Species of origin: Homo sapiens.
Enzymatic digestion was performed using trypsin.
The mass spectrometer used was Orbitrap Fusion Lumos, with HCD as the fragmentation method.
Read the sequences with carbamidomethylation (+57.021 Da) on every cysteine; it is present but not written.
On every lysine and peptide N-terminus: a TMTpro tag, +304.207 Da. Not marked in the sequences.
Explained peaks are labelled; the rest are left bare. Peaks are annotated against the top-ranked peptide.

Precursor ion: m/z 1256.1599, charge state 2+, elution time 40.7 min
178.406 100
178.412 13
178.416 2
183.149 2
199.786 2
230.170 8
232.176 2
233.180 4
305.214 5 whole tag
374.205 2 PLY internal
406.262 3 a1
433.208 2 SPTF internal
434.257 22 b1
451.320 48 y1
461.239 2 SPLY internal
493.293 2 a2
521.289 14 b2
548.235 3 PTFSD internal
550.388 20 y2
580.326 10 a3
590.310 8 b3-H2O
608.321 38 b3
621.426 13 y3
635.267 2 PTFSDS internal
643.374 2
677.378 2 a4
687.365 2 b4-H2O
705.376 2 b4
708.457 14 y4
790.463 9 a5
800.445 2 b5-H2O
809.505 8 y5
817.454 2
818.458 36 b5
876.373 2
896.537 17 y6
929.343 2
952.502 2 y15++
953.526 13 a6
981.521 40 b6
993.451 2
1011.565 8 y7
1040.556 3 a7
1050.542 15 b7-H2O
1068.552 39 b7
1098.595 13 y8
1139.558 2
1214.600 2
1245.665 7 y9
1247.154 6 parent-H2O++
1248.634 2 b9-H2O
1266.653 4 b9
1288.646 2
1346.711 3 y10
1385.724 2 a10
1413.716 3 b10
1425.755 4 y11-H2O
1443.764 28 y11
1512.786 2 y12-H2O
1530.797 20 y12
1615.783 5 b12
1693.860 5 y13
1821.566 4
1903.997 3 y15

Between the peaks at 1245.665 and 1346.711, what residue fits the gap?
The two peaks differ by 101.046; this matches threonine (T), residue mass 101.048.

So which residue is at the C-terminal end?
Lysine, i.e. K.

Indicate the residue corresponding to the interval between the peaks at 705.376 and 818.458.
The two peaks differ by 113.082; this matches leucine or isoleucine (L/I), residue mass 113.084.

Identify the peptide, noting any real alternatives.
ESSPLYSPTFSDSTSAVK
ID confidence: firm

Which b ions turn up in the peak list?
b1, b2, b3, b4, b5, b6, b7, b9, b10 and b12.

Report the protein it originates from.
Microtubule-associated protein 1B (MAP1B, P46821), residues 1791 to 1808.

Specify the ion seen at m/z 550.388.
At m/z 550.388 the ion is y2, which denotes the last 2 residues (VK), charge 1+.